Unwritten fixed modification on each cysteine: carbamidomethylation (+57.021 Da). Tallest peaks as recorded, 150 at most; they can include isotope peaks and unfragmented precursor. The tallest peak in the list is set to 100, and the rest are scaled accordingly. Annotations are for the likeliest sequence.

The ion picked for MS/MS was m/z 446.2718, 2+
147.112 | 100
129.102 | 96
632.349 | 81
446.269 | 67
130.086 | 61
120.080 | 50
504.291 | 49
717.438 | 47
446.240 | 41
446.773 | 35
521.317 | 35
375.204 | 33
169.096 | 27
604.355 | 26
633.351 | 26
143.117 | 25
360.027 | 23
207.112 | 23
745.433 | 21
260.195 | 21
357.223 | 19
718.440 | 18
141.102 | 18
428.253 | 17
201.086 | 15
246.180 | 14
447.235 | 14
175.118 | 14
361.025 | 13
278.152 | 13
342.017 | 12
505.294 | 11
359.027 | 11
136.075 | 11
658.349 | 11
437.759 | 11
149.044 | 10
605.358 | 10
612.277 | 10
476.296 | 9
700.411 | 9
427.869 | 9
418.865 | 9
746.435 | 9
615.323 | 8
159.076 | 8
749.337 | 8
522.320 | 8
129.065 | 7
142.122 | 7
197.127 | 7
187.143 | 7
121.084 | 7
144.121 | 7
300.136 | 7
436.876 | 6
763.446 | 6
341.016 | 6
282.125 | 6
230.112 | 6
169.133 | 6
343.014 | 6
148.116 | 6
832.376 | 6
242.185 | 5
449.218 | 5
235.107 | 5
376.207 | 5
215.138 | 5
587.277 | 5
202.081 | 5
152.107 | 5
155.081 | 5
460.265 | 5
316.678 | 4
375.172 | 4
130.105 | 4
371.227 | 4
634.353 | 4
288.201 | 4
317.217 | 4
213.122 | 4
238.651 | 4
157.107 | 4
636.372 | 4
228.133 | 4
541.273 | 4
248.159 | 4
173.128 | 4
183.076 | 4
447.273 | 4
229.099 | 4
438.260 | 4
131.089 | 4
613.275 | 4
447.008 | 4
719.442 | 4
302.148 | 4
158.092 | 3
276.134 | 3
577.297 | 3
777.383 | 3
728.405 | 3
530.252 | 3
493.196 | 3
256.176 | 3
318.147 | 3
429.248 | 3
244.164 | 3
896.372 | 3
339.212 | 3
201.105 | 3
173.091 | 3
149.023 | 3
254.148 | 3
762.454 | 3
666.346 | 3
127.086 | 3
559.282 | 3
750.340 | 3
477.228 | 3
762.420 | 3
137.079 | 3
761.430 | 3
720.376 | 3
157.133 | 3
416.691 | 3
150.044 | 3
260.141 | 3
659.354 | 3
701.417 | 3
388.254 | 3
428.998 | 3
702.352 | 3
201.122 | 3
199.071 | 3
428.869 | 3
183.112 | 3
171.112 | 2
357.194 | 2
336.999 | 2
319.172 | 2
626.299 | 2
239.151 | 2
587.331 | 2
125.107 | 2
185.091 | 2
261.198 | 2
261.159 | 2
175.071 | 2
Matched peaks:
147.112 y(1)
260.195 y(2)
388.254 y(3)
636.372 y(5)
256.176 b(2)
357.223 b(3)
504.291 b(4)
632.349 b(5)
316.678 b(5)^2
745.433 b(6)
129.102 y(1)-18
130.086 y(1)-17
242.185 y(2)-18
371.227 y(3)-17
339.212 b(3)-18
615.323 b(5)-17
728.405 b(6)-17
476.296 a(4)
604.355 a(5)
717.438 a(6)
437.759 parent-17^2
446.269 parent^2
120.080 imm(F)
121.084 imm(F)+i
130.105 y(1)-18+i
131.089 y(1)-17+i
148.116 y(1)+i
261.198 y(2)+i
438.260 parent-17^2+i
446.773 parent^2+i
447.273 parent^2+2i
505.294 b(4)+i
605.358 a(5)+i
633.351 b(5)+i
634.353 b(5)+2i
718.440 a(6)+i
719.442 a(6)+2i
746.435 b(6)+i
Leading candidate: RVTFQLK
Estimated confidence: 95%
Molecular formula: C41H70N12O10; Theoretical neutral mass: 890.5338 Da; Mass error: -5.3 ppm; Backbone bonds with an ion: 5 of 6; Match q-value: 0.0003; Observed mass: 890.529 Da; Residues the ladder does not order: R1-V2

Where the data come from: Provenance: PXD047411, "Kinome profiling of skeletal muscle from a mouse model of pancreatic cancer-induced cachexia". Organism(s): Mus musculus. The sample: strain: C57BL/6J; material: quadriceps muscle; extract: multiplexed kinase inhibitor bead enrichment. The enzyme used for digestion was trypsin. MS/MS on Q Exactive HF, fragmentation by HCD.